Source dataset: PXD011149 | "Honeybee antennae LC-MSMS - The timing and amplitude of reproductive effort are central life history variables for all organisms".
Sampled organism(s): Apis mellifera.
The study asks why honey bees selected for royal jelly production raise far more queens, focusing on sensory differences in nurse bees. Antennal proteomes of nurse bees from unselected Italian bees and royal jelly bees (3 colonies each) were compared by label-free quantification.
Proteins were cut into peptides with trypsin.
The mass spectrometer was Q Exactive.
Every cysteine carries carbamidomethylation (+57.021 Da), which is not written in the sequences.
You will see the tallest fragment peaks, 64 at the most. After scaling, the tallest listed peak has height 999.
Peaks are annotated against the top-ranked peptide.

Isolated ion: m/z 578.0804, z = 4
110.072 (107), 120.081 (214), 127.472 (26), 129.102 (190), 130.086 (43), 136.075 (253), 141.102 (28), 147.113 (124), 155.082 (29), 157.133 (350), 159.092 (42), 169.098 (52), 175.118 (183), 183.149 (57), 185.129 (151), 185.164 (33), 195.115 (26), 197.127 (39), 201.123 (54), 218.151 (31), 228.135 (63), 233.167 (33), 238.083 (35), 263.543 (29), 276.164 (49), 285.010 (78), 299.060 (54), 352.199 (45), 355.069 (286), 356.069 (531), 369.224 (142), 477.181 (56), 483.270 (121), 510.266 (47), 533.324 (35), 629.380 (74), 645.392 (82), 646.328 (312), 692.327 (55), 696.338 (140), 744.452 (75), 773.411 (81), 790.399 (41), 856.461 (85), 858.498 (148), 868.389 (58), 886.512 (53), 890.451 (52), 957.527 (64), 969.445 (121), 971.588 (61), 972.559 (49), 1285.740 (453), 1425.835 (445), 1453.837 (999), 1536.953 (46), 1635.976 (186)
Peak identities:
1453.837  b13
1285.740  b11
1425.835  a13
646.328  y5
136.075  immonium Y
175.118  y1
369.224  y3
483.270  y4
856.461  y7
352.199  y3-NH3
Peptide: RPLVNNQPRPIPAPIYNPPR [fairly high, 90%]
Mods: none
Molecular formula: C105H169N33O26
Mass error: +0.4 ppm
Bond coverage: 6 of 19
Protein: Cuticular protein 27 precursor (725509, A0A7M6W8L3)
Protein positions: 142-161
Order not fixed by the main ion series: R1-I11, P12-A13, P14-I15